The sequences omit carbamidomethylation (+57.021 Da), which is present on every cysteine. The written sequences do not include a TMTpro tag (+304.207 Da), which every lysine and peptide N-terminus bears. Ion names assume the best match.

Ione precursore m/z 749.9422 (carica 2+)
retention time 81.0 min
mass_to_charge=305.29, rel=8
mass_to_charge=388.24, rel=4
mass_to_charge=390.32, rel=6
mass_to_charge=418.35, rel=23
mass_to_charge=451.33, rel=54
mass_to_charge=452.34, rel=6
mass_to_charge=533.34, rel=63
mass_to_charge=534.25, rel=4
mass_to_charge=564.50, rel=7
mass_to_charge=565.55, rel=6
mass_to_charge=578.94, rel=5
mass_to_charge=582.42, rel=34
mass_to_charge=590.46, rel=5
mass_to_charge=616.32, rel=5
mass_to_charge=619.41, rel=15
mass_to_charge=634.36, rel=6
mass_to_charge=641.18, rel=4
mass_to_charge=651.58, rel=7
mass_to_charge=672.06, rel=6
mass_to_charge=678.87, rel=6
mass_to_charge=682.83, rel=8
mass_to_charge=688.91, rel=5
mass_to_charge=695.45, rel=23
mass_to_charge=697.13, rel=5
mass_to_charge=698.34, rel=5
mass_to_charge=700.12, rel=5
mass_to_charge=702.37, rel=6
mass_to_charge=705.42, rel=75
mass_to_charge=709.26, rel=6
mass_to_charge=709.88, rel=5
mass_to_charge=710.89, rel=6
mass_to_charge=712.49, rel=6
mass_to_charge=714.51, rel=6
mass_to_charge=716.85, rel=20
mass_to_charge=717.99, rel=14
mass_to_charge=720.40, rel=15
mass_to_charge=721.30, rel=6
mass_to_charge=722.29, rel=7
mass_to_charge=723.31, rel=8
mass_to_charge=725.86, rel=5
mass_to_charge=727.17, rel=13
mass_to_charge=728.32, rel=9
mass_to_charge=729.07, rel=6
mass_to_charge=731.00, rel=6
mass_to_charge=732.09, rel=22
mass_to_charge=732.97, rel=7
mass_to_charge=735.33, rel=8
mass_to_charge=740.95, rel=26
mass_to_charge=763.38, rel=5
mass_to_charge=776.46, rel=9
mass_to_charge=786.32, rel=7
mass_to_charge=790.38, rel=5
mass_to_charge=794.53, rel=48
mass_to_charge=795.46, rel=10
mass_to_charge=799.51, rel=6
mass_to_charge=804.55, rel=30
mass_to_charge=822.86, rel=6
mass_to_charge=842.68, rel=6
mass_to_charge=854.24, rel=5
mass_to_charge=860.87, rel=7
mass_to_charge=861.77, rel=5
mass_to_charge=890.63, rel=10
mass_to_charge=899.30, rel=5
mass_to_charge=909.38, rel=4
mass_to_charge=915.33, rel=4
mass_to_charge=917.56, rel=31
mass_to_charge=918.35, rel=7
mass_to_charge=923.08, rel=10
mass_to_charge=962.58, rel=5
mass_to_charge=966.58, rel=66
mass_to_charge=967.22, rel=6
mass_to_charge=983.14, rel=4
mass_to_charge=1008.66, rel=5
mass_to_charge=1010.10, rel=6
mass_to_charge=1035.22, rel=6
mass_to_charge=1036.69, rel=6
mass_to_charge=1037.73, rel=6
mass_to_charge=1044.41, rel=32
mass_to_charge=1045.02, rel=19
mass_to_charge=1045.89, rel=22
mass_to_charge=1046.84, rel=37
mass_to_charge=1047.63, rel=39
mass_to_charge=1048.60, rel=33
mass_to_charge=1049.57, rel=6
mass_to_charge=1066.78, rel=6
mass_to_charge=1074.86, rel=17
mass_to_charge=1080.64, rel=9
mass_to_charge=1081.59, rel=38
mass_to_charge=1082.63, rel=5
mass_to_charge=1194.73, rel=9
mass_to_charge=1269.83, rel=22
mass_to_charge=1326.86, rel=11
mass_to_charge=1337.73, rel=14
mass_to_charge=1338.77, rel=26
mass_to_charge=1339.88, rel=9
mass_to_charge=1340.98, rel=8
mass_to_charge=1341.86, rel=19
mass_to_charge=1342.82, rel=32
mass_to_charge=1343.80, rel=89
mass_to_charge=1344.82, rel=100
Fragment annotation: a1 390.32; b1 418.35; y1 451.33; y1 isotope 452.34; b2 533.34; b2 isotope 534.25; y2 582.42; b3 590.46; y3 695.45; b4 705.42; parent-H2O^2+ 740.95; a5 or y4-H2O 776.46; y4 794.53; y4 isotope 795.46; b5 804.55; b6 917.56; y6 966.58; y7 1081.59; y7 isotope 1082.63
Top candidate: LDGDVLMK
Estimated probability: 99%
Modifications: only the fixed ones; Calculated mass: 1497.8722 Da; Error: -1.6 ppm; Intensity explained: 36%; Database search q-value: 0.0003; From protein: Protein LLP homolog (LLPH, Q9BRT6); Location: 35-42; Species: Homo sapiens; Precursor neutral mass: 1497.870 Da; Stretches of unproven order: none

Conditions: Species: Homo sapiens. Proteins were proteolysed with trypsin. Peptides were fragmented with CID and the spectra were recorded on Orbitrap Eclipse. Low-resolution MS/MS; allow 0.5 m/z on fragment masses.